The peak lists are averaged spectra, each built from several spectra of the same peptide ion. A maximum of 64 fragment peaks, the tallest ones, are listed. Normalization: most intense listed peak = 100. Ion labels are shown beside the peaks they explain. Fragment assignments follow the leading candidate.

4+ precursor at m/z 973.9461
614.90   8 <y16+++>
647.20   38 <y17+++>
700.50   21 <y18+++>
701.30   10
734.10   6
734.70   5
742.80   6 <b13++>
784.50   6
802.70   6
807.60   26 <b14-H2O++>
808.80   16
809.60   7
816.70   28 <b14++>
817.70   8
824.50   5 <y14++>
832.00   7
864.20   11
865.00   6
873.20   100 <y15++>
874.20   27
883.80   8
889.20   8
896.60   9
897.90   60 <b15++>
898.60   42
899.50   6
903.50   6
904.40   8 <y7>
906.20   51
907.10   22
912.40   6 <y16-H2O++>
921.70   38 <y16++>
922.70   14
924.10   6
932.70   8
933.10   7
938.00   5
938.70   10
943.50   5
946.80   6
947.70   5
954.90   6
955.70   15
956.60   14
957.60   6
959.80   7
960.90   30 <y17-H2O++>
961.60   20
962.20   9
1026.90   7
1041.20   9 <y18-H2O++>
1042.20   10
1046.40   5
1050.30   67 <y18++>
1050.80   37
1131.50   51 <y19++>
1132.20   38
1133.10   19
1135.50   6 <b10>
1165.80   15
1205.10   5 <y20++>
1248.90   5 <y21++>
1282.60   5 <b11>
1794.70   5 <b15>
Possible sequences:
  TLTHEHLTMAFDSFYC[+57.0215]PPPPC[+57.0215]QEAASREPIMMK 90%
Mods: carbamidomethylation on C16 and carbamidomethylation on C21
Calculated mass: 3891.7551 Da
Explained intensity: 49%
Backbone bonds with an ion: 11 of 32
Protein match: N-acetyltaurine hydrolase (Pter, Q63530)
Location: 23-55
Protein's organism: Rattus norvegicus
Residues the ladder does not order: T1-A10, P20-S26, R27-K33

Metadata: Species of origin: Rattus norvegicus. Fragmentation used: CID. Fragments were measured at unit resolution, so match them within 0.5 m/z.